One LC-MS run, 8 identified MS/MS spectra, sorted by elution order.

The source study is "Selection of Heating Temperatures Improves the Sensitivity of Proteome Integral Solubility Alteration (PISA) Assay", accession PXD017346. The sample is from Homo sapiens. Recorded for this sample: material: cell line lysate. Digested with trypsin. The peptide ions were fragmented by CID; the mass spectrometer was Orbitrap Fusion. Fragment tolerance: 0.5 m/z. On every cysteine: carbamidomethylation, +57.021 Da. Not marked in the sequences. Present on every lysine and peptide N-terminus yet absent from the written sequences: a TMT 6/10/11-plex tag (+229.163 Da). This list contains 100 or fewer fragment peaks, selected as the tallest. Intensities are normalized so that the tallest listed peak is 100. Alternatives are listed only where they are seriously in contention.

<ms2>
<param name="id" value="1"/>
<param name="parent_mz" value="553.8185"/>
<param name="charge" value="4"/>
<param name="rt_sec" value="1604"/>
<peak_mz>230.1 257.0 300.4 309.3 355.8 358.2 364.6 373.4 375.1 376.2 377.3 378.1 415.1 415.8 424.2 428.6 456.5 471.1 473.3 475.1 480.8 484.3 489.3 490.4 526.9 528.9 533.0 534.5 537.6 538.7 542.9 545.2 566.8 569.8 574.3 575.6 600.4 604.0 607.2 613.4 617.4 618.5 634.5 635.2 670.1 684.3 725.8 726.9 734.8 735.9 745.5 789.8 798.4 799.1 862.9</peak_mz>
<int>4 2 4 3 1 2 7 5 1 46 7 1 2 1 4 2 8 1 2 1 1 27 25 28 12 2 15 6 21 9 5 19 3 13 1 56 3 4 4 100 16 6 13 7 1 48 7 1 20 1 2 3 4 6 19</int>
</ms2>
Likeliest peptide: M(ox)QHNVLVAEVTQQLK (confidence 99%)
Chemical formula: C91[13C]8H168N24[15N]2O28S
Theoretical neutral mass: 2211.2451 Da
Measured neutral mass: 2211.245 Da
Peak assignments: 684.3 (b10++); 376.2 (y1+); 489.3 (y2+); 537.6 (y7++); 734.8 (b11++); 862.9 (b13++); 617.4 (y3+); 634.5 (b9++); 569.8 (b8++); 618.5 (y3+ iso1); 534.5 (b7++); 373.4 (y4++); 798.4 (b12++); 309.3 (y3++); 600.4 (y3-NH3+); 358.2 (y1-H2O+)

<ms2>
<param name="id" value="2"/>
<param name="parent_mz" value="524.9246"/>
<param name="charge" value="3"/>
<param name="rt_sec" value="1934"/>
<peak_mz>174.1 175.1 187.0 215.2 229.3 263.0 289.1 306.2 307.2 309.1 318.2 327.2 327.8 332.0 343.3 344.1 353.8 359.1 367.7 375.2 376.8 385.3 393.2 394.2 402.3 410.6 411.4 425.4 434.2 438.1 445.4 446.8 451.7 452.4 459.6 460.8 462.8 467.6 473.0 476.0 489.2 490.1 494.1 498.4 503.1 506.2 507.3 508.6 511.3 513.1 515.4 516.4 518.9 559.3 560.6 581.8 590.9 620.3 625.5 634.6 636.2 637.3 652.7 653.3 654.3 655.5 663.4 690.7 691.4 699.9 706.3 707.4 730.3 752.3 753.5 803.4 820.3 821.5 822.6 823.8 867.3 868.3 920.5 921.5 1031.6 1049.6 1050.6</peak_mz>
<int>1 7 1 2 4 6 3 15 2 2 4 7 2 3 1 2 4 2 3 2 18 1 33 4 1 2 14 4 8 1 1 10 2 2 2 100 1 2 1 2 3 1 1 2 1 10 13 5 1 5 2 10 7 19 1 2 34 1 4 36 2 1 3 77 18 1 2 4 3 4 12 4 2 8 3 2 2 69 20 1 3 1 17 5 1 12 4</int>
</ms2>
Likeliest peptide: LSEFDVEMSMR (confidence 99%)
Chemical formula: C64[13C]4H110N15[15N]O22S2
Theoretical neutral mass: 1571.7527 Da
Measured neutral mass: 1571.752 Da
Peak assignments: 460.8 (b6++); 653.3 (y5+); 821.5 (b5+); 634.6 (b9++); 590.9 (b8++); 393.2 (y3+); 822.6 (b5+ iso1); 559.3 (b3+); 376.8 (y6++); 654.3 (y5+ iso1); 920.5 (b6+); 306.2 (y2+); 411.4 (b5++); 507.3 (y4-NH3+); 706.3 (b4+); 1049.6 (b7+); 516.4 (b7-H2O++); 506.2 (y4-H2O+); 752.3 (y6+); 434.2 (y7++); 175.1 (y1+); 327.2 (y5++); 921.5 (b6+ iso1); 1050.6 (b7+ iso1); 699.9 (b10++); 394.2 (y3+ iso1); 707.4 (b4+ iso1); 318.2 (y5-H2O++); 867.3 (y7+); 289.1 (y2-NH3+); 753.5 (y6+ iso1); 375.2 (y3-H2O+); 636.2 (y5-NH3+); 581.8 (b8-H2O++); 637.3 (y5-NH3+ iso1); 868.3 (y7+ iso1)

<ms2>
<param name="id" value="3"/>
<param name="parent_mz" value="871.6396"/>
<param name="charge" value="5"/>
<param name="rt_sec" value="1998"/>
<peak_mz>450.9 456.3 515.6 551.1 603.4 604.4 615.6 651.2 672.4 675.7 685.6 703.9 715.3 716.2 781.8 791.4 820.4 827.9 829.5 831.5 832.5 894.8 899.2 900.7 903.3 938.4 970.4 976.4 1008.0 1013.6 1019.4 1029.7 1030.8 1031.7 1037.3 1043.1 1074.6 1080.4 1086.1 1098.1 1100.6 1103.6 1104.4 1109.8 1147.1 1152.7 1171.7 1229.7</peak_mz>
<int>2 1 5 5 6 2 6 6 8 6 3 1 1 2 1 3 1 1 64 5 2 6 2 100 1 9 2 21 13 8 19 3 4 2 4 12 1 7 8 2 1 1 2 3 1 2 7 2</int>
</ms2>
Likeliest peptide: LLFPEAEAEAENLPDDKPQQPTRPQEQSTGDTMGR (confidence 90%)
Chemical formula: C180[13C]8H299N49[15N]2O65S
Theoretical neutral mass: 4353.1589 Da
Measured neutral mass: 4353.162 Da
Peak assignments: 900.7 (b6+); 829.5 (b5+); 672.4 (a4+ or y18+++); 603.4 (b3+); 1029.7 (b7+); 604.4 (b3+ iso1)

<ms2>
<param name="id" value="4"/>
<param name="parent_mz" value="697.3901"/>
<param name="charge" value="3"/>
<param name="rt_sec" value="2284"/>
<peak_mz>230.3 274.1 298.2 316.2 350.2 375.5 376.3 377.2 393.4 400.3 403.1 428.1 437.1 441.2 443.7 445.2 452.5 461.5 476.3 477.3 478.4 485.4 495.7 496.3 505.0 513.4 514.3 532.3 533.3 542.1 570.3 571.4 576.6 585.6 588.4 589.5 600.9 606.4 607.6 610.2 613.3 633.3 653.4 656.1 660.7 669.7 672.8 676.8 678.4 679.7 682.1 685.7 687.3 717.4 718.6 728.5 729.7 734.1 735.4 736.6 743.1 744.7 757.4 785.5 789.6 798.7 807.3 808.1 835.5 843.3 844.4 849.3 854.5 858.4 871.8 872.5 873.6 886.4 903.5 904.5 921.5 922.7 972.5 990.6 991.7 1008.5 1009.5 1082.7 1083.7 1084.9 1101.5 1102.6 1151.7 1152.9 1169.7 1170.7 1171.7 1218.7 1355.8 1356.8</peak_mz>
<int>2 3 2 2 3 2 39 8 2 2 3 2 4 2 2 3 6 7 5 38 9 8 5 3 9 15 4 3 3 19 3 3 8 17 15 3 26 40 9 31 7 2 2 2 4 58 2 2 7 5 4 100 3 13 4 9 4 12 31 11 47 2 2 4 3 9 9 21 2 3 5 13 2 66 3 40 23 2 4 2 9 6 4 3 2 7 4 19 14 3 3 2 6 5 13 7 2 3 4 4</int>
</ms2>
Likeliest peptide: GLLSQGSPLSWEETK (confidence 99%)
Chemical formula: C88[13C]8H154N20[15N]2O29
Theoretical neutral mass: 2089.1461 Da
Measured neutral mass: 2089.148 Da
Peak assignments: 858.4 (b14++); 669.7 (b11-H2O++); 743.1 (b12++); 606.4 (y3+); 872.5 (b7+); 376.3 (y1+); 477.3 (y2+); 610.2 (y8++); 735.4 (y4+); 600.9 (y8-H2O++); 873.6 (b7+ iso1); 542.1 (b9++); 1082.7 (b9+); 585.6 (b10++); 588.4 (y3-H2O+); 513.4 (b3+); 1083.7 (b9+ iso1); 1169.7 (b10+); 717.4 (y4-H2O+); 734.1 (b12-H2O++); 736.6 (y4+ iso1); 807.3 (b13++); 798.7 (b13-H2O++); 505.0 (y6++); 921.5 (y5+); 728.5 (b5+); 478.4 (y2+ iso1); 377.2 (y1+ iso1); 678.4 (b11++); 1170.7 (b10+ iso1); 1008.5 (y6+); 922.7 (y5+ iso1); 476.3 (b8-H2O++); 785.5 (b6+); 718.6 (y4-H2O+ iso1); 1355.8 (b11+); 514.3 (b3+ iso1); 1356.8 (b11+ iso1); 1009.5 (y6+ iso1); 903.5 (y5-H2O+); 682.1 (y10++); 589.5 (y3-H2O+ iso1); 789.6 (y12++); 990.6 (y6-H2O+); 1218.7 (y8+); 400.3 (b2+); 854.5 (b7-H2O+); 653.4 (y9++); 991.7 (y6-H2O+ iso1)

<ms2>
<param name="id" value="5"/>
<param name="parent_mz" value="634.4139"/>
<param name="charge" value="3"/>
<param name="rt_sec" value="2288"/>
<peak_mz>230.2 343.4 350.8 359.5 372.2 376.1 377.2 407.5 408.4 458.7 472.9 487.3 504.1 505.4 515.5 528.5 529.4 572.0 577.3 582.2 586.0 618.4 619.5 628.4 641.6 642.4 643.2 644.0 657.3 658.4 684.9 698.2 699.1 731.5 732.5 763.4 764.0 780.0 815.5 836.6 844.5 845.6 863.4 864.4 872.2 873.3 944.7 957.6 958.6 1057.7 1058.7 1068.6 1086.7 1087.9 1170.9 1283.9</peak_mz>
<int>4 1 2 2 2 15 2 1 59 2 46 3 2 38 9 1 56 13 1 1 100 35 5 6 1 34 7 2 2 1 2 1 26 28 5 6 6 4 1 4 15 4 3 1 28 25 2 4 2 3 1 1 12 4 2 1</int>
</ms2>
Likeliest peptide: LKDEIILIEK (confidence 99%)
Chemical formula: C80[13C]12H160N15[15N]3O23
Theoretical neutral mass: 1900.2217 Da
Measured neutral mass: 1900.220 Da
Peak assignments: 586.0 (b6++); 408.4 (b3++); 529.4 (b5++); 472.9 (b4++); 505.4 (y2+); 618.4 (y3+); 642.4 (b7++); 731.5 (y4+); 699.1 (b8++); 376.1 (y1+); 844.5 (y5+); 1086.7 (y7+); 628.4 (precursor-H2O+++); 763.4 (b9++); 732.5 (y4+ iso1); 619.5 (y3+ iso1); 957.6 (y6+); 845.6 (y5+ iso1); 780.0 (y9++); 1087.9 (y7+ iso1); 1057.7 (b5+); 487.3 (y2-H2O+); 377.2 (y1+ iso1); 1170.9 (b6+); 958.6 (y6+ iso1); 815.5 (b3+); 1058.7 (b5+ iso1); 1283.9 (b7+)

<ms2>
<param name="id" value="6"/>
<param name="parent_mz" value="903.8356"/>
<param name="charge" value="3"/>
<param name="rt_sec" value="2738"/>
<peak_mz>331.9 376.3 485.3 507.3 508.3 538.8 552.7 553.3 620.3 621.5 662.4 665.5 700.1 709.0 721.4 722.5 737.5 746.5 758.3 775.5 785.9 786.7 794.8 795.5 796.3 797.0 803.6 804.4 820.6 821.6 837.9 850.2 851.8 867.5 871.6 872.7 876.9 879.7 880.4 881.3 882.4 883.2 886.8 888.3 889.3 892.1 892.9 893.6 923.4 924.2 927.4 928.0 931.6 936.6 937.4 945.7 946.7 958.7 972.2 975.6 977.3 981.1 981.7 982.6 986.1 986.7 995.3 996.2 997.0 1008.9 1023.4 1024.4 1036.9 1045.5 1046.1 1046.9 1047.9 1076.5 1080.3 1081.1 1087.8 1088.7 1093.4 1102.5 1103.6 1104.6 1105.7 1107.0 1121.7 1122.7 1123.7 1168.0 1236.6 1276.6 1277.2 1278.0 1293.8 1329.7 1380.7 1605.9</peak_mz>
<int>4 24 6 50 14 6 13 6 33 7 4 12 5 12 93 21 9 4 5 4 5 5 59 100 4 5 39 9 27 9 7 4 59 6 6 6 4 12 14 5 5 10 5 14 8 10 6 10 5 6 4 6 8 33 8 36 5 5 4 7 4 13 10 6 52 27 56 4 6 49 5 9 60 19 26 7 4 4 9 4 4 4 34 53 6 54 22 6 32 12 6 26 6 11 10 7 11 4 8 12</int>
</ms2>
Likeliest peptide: RFELLSEPQSGDLTSVTLMK (confidence 99%)
Chemical formula: C114[13C]8H203N27[15N]2O37S
Theoretical neutral mass: 2708.4824 Da
Measured neutral mass: 2708.485 Da
Peak assignments: 721.4 (y4+); 794.8 (b12++); 851.8 (b13++); 995.3 (b16++); 1104.6 (b7+); 1102.5 (b18++); 986.1 (b16-H2O++); 507.3 (y2+); 803.6 (y13++); 945.7 (b15++); 936.6 (b15-H2O++); 620.3 (y3+); 1121.7 (y8+); 820.6 (y5+); 1168.0 (b19++); 376.3 (y1+); 1105.7 (b7+ iso1); 722.5 (y4+ iso1); 1045.5 (b17++); 508.3 (y2+ iso1); 665.5 (b9++); 1122.7 (y8+ iso1); 709.0 (b10++); 1605.9 (y13+); 1293.8 (y10+); 1024.4 (y17++); 737.5 (b11++); 821.6 (y5+ iso1); 1080.3 (y18-H2O++); 1380.7 (y11+); 975.6 (b6+); 621.5 (y3+ iso1); 871.6 (b5-NH3+); 1236.6 (y9+); 1329.7 (b9+); 775.5 (b4+); 662.4 (b3+)

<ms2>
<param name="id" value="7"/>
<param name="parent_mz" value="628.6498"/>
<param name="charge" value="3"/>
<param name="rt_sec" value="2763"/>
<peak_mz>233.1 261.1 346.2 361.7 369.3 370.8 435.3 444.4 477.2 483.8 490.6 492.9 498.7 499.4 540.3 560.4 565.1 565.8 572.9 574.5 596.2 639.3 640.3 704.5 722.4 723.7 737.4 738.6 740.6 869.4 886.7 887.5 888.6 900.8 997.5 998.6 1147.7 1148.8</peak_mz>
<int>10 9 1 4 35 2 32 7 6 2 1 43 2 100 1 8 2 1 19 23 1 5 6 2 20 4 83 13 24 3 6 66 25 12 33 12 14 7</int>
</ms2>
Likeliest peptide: YFVTFPYPYMNGR (confidence 99%)
Chemical formula: C89[13C]4H127N18[15N]O21S
Theoretical neutral mass: 1882.9279 Da
Measured neutral mass: 1882.928 Da
Peak assignments: 499.4 (y8++); 737.4 (y6+); 887.5 (b5+); 492.9 (b6++); 369.3 (y6++); 997.5 (y8+); 888.6 (b5+ iso1); 740.6 (b4+); 574.5 (b7++); 722.4 (b4-H2O+); 572.9 (y9++); 1147.7 (b7+); 738.6 (y6+ iso1); 998.6 (y8+ iso1); 444.4 (b5++); 1148.8 (b7+ iso1); 640.3 (y5+); 477.2 (y4+); 639.3 (b3+); 869.4 (b5-H2O+); 540.3 (b2+); 346.2 (y3+)

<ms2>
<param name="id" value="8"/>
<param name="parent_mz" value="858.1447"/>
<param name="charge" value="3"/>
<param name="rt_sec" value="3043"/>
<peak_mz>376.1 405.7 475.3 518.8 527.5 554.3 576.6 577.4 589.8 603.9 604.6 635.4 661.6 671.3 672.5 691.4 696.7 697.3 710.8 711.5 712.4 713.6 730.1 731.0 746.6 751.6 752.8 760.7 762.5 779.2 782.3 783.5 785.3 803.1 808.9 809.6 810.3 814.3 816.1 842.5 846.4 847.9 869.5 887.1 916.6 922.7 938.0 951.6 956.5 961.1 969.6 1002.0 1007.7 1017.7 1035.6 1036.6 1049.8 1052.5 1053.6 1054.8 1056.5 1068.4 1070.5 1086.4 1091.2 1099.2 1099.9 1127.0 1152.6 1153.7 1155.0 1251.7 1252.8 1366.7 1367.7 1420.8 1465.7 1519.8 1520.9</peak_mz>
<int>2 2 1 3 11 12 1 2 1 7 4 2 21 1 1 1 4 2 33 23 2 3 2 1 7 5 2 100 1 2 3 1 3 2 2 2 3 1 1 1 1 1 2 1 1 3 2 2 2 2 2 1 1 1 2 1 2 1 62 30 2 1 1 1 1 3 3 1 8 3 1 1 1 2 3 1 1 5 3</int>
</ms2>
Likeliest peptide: EISLHLNAVDVVPSSFCVK (confidence 99%)
Chemical formula: C110[13C]8H192N26[15N]2O33S
Theoretical neutral mass: 2571.4136 Da
Measured neutral mass: 2571.412 Da
Peak assignments: 760.7 (b12++); 1053.6 (y7+); 710.8 (b11++); 661.6 (b10++); 554.3 (b8++); 527.5 (y7++); 1152.6 (y8+); 603.9 (b9++); 751.6 (b12-H2O++); 1519.8 (b12+); 1520.9 (b12+ iso1); 782.3 (y4+); 1153.7 (y8+ iso1); 922.7 (b6+); 1367.7 (y10+ iso1); 518.8 (b7++); 376.1 (y1+); 1366.7 (y10+); 956.5 (y6+); 969.6 (b16++); 635.4 (y3+); 1049.8 (b17++)